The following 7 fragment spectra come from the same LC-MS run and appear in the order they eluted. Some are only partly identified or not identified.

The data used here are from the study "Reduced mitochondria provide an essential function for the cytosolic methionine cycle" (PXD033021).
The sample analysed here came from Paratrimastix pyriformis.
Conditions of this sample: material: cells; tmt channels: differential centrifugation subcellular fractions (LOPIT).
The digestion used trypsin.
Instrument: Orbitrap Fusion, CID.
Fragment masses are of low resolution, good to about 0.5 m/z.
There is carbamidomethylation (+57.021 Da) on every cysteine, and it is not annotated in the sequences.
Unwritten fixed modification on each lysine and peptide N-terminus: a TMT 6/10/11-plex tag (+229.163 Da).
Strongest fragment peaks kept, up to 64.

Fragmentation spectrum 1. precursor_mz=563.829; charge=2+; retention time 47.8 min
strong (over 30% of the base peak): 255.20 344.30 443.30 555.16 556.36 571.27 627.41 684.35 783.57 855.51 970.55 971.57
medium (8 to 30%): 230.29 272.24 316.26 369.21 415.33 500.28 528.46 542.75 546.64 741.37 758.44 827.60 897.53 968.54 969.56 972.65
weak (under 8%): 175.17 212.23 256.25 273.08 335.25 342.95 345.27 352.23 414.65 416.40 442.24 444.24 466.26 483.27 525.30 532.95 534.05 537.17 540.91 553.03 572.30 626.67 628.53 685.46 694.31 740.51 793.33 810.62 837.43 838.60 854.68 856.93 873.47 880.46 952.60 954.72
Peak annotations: 175.17: y1; 255.20: y2-NH3; 272.24: y2; 316.26: a1; 344.30: b1; 369.21: y3-NH3; 415.33: a2; 443.30: y4 or b2; 483.27: y5-NH3; 500.28: y5; 528.46: a3; 555.16: p-H2O++; 571.27: y6; 572.30: y6 isotope; 627.41: b4; 628.53: b4 isotope; 684.35: y7; 685.46: y7 isotope; 741.37: b6; 783.57: y8; 837.43: b7-H2O; 855.51: b7; 952.60: b8
Leading candidate: NVIAGGNPR (almost certain)

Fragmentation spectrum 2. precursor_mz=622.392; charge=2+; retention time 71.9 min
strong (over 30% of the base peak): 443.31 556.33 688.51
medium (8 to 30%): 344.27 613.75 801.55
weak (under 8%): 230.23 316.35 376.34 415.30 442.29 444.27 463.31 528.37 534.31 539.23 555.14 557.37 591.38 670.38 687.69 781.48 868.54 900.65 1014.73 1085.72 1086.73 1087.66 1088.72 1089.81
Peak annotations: 344.27: b1; 376.34: y1; 415.30: a2; 443.31: b2; 444.27: b2 isotope; 463.31: y2; 528.37: a3; 534.31: y3; 556.33: b3; 557.37: b3 isotope; 591.38: y4; 613.75: p-H2O++; 688.51: y5; 781.48: b6; 801.55: y6; 868.54: b7; 900.65: y7
Leading candidate: NVIPGASK (almost certain)

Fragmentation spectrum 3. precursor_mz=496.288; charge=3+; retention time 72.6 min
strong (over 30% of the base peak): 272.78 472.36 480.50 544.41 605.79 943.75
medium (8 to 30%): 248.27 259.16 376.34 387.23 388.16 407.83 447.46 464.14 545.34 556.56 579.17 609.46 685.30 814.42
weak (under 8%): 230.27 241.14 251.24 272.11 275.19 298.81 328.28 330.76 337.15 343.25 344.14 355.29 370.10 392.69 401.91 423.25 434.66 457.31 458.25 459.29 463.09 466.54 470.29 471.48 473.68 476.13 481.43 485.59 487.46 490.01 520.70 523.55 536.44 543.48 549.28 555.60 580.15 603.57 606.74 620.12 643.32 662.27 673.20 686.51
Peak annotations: 272.78: y3++; 376.34: y1; 401.91: y5++; 407.83: b5++; 447.46: y2; 457.31: b2; 466.54: y6++; 472.36: b6++; 544.41: y3; 545.34: y3 isotope; 556.56: b8++ or b3; 685.30: b4; 814.42: b5; 943.75: b6
Leading candidate: NIVEEEPAK (almost certain)

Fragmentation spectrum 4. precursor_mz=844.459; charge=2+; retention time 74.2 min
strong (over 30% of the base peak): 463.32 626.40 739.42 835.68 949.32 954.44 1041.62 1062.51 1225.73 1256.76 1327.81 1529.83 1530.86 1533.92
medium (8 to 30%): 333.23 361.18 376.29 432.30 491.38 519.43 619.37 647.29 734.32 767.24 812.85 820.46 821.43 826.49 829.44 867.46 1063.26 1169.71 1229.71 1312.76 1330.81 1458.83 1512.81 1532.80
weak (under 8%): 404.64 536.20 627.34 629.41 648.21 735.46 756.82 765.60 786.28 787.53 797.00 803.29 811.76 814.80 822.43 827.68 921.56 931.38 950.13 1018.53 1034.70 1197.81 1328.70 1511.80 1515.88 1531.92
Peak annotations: 333.23: a1; 361.18: b1; 376.29: y1; 432.30: b2; 463.32: y2; 491.38: a3; 519.43: b3; 619.37: a4; 626.40: y3; 627.34: y3 isotope; 629.41: b4-H2O; 647.29: b4; 648.21: b4 isotope; 734.32: b5; 735.46: b5 isotope; 739.42: y4; 803.29: b6-H2O; 821.43: b6; 822.43: b6 isotope; 835.68: p-H2O++; 867.46: y5; 921.56: a7; 931.38: b7-H2O; 949.32: b7; 950.13: b7 isotope; 954.44: y6; 1034.70: a8; 1041.62: y7; 1062.51: b8; 1169.71: y8; 1225.73: b9; 1256.76: y9; 1312.76: b10; 1327.81: y10; 1328.70: y10 isotope
Leading candidate: MASQSSQLYSK (almost certain)

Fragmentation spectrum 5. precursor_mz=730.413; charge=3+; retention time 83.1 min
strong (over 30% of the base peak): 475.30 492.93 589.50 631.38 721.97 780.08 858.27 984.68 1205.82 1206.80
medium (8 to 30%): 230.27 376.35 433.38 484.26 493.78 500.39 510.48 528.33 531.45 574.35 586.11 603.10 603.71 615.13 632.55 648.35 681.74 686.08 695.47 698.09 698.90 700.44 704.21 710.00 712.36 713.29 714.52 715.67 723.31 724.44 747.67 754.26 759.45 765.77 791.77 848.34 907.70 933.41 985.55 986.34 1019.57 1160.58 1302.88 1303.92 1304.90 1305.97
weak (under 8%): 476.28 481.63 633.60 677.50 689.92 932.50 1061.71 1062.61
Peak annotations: 376.35: y1; 475.30: y2; 476.28: y2 isotope; 481.63: b8++; 492.93: y7++; 510.48: b9++; 574.35: y3; 586.11: y8++; 603.71: b10++; 631.38: y4; 632.55: y4 isotope; 723.31: b5; 724.44: b5 isotope; 759.45: y5; 780.08: b13++; 858.27: b15++; 907.70: b16++; 984.68: y7; 985.55: y7 isotope; 1019.57: b9; 1205.82: b10; 1206.80: b10 isotope; 1302.88: b11
Leading candidate: HEGAVPAAGWPQQGVVK (almost certain)

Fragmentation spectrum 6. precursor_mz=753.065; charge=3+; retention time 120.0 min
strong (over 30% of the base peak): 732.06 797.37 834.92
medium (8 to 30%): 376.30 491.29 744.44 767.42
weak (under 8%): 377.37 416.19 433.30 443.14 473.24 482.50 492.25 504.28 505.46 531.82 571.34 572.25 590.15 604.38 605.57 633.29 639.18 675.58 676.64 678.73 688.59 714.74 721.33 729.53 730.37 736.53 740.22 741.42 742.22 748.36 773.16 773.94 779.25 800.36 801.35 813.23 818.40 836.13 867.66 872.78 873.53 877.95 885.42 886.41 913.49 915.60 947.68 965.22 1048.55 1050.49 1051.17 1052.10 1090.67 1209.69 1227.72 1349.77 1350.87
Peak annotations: 376.30: y1; 377.37: y1 isotope; 416.19: y2-NH3; 433.30: y2; 491.29: a3; 504.28: y3; 505.46: y3 isotope; 633.29: y4; 730.37: y5-H2O; 748.36: y5; 885.42: y6; 886.41: y6 isotope; 1048.55: y7; 1209.69: b9
Leading candidate: TMGM(ox)IIAVFYHDEAGK (about even); TM(ox)GMIIAVFYHDEAGK (about even)
The site of the modification is ambiguous.

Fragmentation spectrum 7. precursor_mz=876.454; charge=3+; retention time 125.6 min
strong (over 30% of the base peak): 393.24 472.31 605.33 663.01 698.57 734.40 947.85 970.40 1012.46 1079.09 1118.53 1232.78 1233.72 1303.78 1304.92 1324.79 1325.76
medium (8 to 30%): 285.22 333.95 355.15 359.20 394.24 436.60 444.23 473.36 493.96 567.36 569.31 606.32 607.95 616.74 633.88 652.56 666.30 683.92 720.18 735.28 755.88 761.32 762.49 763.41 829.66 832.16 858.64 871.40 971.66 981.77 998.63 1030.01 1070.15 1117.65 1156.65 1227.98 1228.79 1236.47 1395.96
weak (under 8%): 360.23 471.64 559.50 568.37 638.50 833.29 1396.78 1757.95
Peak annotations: 285.22: b3++; 333.95: b4++; 359.20: b1; 393.24: y3; 394.24: y3 isotope; 444.23: a2; 472.31: b2; 473.36: b2 isotope; 559.50: b9++; 569.31: b3; 605.33: y5; 606.32: y5 isotope; 638.50: a4; 652.56: b11++; 663.01: y11++; 666.30: b4; 698.57: y12++; 734.40: y6; 735.28: y6 isotope; 755.88: y13++; 763.41: b5; 829.66: b14++; 832.16: y15-H2O++; 871.40: y7; 947.85: b16++; 970.40: y8; 981.77: y18++; 1012.46: b17++; 1030.01: y19++; 1117.65: b9; 1118.53: b19++; 1156.65: y9; 1232.78: b10; 1303.78: b11; 1304.92: b11 isotope; 1324.79: y11; 1325.76: y11 isotope
Leading candidate: ELPPPPSGLDAPAWVHEPDFAR (almost certain)